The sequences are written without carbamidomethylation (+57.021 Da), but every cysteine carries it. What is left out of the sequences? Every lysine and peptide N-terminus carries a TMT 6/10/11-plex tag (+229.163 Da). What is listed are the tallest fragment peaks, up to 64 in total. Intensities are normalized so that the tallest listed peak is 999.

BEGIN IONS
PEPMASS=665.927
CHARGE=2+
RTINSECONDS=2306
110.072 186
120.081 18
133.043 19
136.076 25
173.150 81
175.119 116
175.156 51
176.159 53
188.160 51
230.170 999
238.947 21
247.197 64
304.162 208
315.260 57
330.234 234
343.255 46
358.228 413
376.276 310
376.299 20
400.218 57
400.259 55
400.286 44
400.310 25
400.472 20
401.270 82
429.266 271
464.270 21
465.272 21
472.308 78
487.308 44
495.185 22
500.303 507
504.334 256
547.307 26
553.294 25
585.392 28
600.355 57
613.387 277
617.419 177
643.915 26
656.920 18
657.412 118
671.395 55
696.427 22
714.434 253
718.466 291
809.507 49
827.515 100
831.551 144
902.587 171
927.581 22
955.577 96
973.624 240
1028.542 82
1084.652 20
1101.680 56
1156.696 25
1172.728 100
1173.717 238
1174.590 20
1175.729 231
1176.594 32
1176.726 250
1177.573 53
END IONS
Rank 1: QAAITLQK
Estimated confidence: confident, 99%
Modified residues: only the fixed ones
Molecular formula: C54[13C]8H109N13[15N]2O16
Monoisotopic mass: 1329.8386 Da
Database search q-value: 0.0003
From protein: SID1 transmembrane family member 1 (Sidt1, Q6Q3F5)
Residues: 243-250
Observed mass: 1329.839 Da
Residues whose order the peaks leave open: none
Peak annotations: 230.170 -> cleaved tag | 330.234 -> a1 | 358.228 -> b1 | 376.276 -> y1 | 401.270 -> a2 | 429.266 -> b2 | 472.308 -> a3 | 500.303 -> b3 | 504.334 -> y2 | 585.392 -> a4 | 613.387 -> b4 | 617.419 -> y3 | 656.920 -> precursor-H2O++ | 657.412 -> precursor-NH3++ | 696.427 -> b5-H2O | 714.434 -> b5 | 718.466 -> y4 | 809.507 -> b6-H2O | 827.515 -> b6 | 831.551 -> y5 | 902.587 -> y6 | 927.581 -> a7 | 955.577 -> b7 | 973.624 -> y7

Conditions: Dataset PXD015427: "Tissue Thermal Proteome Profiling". Species: Rattus norvegicus. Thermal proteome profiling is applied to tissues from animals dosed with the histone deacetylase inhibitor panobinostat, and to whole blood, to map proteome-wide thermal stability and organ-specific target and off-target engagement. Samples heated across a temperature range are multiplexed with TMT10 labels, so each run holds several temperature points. Heated tissue or blood lysates processed with modified SP3, trypsin digestion, TMT10 labelling; shotgun LC-MS/MS on Q Exactive and Orbitrap Fusion Lumos. The protease here was trypsin. Dissociation method: HCD.